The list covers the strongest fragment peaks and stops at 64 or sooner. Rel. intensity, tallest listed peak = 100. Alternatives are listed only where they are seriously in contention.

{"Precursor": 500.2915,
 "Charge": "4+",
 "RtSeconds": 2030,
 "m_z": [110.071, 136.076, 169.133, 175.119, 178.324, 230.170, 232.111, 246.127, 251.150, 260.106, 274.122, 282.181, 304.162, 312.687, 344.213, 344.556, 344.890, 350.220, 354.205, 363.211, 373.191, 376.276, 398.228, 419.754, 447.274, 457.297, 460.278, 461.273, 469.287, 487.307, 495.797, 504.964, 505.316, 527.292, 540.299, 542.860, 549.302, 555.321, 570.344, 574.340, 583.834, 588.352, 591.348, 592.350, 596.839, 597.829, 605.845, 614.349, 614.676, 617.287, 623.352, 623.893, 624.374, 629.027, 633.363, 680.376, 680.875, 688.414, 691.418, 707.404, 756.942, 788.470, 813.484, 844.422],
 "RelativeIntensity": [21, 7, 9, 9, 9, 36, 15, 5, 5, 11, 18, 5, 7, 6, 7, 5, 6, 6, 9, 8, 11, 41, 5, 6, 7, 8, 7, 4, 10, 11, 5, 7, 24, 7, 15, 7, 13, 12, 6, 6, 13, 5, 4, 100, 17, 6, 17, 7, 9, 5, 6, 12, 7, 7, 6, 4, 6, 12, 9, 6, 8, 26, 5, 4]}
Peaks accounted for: 110.071 Imm-H; 230.170 whole tag; 232.111 internal C(cam)V-CO; 246.127 a2; 251.150 internal LH; 260.106 internal C(cam)V; 274.122 b2; 350.220 internal VLH; 373.191 b3; 376.276 y1; 487.307 y2-H2O; 504.964 y9 3+; 505.316 y2; 555.321 b7 2+; 570.344 internal EK(tmt)T-H2O; 574.340 y3-H2O; 588.352 internal EK(tmt)T; 592.350 y3; 596.839 b8-H2O 2+; 605.845 b8 2+; 623.893 y7 2+; 629.027 y12 3+; 688.414 y8 2+; 691.418 y4; 756.942 y9 2+; 788.470 y5; 813.484 y10 2+
Likeliest peptide: LC(cam)VLHEK(tmt)TPVSEK(tmt) [0.99]
Precursor error: -0.8 ppm; Intensity explained: 63%; Bond coverage: 12 of 12; From protein: Albumin (ALB, P02769); Residues: 483-495; Neutral mass: 1997.137 Da; Stretches of unproven order: none

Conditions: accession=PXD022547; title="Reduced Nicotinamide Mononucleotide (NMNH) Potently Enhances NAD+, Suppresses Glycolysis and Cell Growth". The sample analysed here came from Homo sapiens. Proteins extracted in 8 M urea, reduced, alkylated, trypsin digested 14 h, TMT sixplex labelled, pooled, desalted, HPLC fractionated; nano-LC-MS/MS on Orbitrap Fusion Lumos in data-dependent acquisition. Experimental condition: material: cultured cells. Protease: trypsin. Instrument and fragmentation method: Orbitrap Fusion Lumos, HCD.